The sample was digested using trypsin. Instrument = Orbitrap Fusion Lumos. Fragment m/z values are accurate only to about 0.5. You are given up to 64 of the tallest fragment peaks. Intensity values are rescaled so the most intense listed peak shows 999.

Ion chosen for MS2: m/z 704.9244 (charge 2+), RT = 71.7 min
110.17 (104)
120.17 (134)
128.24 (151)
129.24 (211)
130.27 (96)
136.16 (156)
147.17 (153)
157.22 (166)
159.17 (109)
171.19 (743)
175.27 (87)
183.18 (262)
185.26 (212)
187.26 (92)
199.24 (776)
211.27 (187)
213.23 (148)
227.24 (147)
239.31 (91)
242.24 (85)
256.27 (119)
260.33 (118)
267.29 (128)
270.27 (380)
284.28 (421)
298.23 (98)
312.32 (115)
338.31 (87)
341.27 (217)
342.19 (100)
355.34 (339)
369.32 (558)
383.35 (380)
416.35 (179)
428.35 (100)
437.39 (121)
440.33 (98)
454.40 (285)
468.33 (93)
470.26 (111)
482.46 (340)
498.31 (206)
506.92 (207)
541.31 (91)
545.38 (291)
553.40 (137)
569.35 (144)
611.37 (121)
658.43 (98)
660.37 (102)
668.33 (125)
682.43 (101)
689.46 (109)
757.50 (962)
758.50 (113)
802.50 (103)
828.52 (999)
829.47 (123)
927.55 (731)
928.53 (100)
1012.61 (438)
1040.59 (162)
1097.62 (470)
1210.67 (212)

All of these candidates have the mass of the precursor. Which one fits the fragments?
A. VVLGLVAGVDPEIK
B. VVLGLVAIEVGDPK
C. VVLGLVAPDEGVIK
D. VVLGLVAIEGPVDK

Result: C, VVLGLVAPDEGVIK. Count of matched b and y ions: 12 for A, 12 for B, 15 for C and 11 for D.

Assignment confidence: high
Fragment assignments:
y1 147.17
y2 260.33
y4 416.35
y5 545.38
y6 660.37
y7 757.50
y8 828.52
y9 927.55
y10 1040.59
y11 1097.62
y12 1210.67
b2 199.24
b3 312.32
b4 369.32
b5 482.46
y1-H2O 129.24
y2-H2O 242.24
a2 171.19
a3 284.28
a5 454.40
a6 553.40
a4 or y3-H2O 341.27
y7 isotope 758.50
y8 isotope 829.47
y9 isotope 928.53